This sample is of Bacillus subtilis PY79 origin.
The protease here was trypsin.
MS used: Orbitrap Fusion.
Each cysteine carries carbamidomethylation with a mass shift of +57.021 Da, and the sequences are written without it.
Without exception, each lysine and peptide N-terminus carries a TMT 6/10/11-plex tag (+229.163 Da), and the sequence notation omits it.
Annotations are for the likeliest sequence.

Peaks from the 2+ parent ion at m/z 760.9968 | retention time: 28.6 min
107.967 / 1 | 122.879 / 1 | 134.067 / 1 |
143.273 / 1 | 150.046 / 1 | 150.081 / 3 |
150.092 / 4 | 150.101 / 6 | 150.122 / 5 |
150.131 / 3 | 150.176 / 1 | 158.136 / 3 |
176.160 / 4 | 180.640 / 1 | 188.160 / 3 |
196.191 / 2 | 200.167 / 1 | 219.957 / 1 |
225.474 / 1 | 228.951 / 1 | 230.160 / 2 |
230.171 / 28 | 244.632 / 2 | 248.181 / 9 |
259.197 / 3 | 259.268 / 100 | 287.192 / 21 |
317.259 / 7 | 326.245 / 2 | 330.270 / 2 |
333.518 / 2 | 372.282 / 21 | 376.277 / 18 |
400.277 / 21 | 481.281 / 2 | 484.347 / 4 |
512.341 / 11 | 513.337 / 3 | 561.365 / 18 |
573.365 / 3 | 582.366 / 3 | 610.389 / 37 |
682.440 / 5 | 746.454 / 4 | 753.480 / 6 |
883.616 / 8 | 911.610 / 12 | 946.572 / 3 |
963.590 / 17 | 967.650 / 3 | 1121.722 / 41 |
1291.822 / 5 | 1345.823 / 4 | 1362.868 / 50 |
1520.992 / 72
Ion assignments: 230.171 (cleaved tag); 259.197 (a1); 287.192 (b1); 372.282 (a2); 376.277 (y1); 400.277 (b2); 512.341 (internal-PGK); 513.337 (y2); 561.365 (y6 2+); 573.365 (b7 2+); 610.389 (y3); 746.454 (internal-PGKPH); 883.616 (a5); 911.610 (b5); 967.650 (y4); 1121.722 (y6); 1520.992 (precursor)
Sequence: GIPGKPHK
Conf.: almost certain
Close rivals: none in contention
Modified residues: only the fixed ones
Mass error: -1.1 ppm
Explained intensity: 55%
Cleavages seen: 6 of 7
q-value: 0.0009
Protein's organism: Bacillus subtilis